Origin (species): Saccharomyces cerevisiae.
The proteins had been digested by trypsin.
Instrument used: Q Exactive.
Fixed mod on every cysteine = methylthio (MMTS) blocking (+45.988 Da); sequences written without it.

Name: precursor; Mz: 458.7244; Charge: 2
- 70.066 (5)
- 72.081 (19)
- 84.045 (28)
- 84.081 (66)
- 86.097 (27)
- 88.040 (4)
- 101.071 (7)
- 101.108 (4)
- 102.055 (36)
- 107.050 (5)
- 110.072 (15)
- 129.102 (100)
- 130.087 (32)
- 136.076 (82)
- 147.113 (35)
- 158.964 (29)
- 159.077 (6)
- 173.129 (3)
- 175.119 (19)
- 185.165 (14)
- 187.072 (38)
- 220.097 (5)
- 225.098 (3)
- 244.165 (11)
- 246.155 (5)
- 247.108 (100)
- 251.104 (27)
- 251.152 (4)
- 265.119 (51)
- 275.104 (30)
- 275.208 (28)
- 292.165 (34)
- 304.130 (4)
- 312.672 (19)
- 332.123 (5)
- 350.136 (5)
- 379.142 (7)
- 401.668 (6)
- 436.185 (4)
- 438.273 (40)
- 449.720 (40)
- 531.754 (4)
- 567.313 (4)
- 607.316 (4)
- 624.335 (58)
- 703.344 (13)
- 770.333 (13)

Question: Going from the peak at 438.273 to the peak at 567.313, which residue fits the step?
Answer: With a residue mass of 129.043, glutamate (E) matches the gap of 129.040.

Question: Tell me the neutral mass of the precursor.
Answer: Computed: 915.434 Da. Method: (m/z − 1.00728) × 2.

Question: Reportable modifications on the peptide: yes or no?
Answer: No, nothing to report.

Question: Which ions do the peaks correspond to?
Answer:
- 147.11: y1
- 275.21: y2
- 438.27: y3
- 567.31: y4
- 624.34: y5
- 312.67: y5++
- 350.14: b3
- 770.33: b6
- 129.10: y1-H2O
- 130.09: y1-NH3
- 275.10: b2-H2O
- 332.12: b3-H2O
- 102.06: a1
- 265.12: a2
- 449.72: precursor-H2O++
- 159.08: int GE-CO
- 187.07: int GE
- 292.17: int YK
- 84.05: imm(E-H2O)
- 84.08: imm(K-NH3)
- 101.11: imm(K)
- 136.08: imm(Y)

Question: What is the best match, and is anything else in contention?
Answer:
#1 EYGEYKK, 99%

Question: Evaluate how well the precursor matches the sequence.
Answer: The m/z should be 458.7242 in theory, so the error is +0.5 ppm.

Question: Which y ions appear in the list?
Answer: y1, y2, y3, y4 and y5.

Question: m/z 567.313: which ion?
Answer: m/z 567.313 is labelled y4, which refers to the last 4 residues (EYKK), charge 1+.